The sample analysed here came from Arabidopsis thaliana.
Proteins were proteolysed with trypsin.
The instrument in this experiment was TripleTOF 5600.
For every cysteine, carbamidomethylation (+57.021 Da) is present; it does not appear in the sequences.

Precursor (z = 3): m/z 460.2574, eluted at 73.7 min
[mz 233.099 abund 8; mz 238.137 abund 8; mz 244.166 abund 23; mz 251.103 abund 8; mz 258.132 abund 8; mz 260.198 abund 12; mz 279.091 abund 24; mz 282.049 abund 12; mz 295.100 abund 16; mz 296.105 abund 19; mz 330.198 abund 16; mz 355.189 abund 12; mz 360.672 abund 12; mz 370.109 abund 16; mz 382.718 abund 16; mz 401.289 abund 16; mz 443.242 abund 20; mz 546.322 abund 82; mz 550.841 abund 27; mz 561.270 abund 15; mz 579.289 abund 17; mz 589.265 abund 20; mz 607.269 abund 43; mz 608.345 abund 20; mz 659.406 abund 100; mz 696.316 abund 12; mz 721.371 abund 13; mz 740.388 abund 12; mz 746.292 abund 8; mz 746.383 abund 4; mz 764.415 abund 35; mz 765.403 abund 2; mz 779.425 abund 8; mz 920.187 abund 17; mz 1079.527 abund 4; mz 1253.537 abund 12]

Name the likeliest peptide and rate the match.
YDLNTIISSKPK (almost certain, 99%)

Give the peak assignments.
244.166 (y2), 546.322 (y5), 659.406 (y6), 550.841 (y10^2+), 608.345 (y11^2+), 279.091 (b2), 607.269 (b5), 589.265 (b5-H2O), 251.103 (a2)